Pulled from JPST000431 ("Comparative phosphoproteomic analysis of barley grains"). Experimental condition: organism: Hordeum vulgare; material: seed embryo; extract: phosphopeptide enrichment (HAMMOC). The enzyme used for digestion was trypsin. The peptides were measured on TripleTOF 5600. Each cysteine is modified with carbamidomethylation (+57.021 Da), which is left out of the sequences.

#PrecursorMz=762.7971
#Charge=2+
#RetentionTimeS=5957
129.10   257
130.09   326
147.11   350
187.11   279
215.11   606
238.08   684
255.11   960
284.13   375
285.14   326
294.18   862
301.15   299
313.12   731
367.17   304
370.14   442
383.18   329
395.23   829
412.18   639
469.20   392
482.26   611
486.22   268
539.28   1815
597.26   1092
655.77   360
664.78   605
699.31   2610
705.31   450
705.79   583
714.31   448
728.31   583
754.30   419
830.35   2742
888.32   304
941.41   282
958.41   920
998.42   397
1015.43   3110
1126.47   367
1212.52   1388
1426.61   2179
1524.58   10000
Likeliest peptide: VDS[Phospho]QGQMCGSTFK [0.99]
Molecular formula: C58H94N17O25PS2; Explained intensity: 73%; Bond coverage: 10 of 12; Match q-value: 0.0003; Observed mass: 1523.580 Da
Ions assigned: {"1524.58": "precursor", "1015.43": "y9", "830.35": "y7", "699.31": "y6", "539.28": "y5", "1212.52": "y11-98", "597.26": "b6-98", "958.41": "y8", "294.18": "y2", "395.23": "y3", "412.18": "b4-98", "482.26": "y4", "215.11": "b2", "469.20": "b5-98", "284.13": "b3-98", "1126.47": "y10-17", "147.11": "y1", "888.32": "b8-98", "187.11": "a2", "129.10": "y1-18"}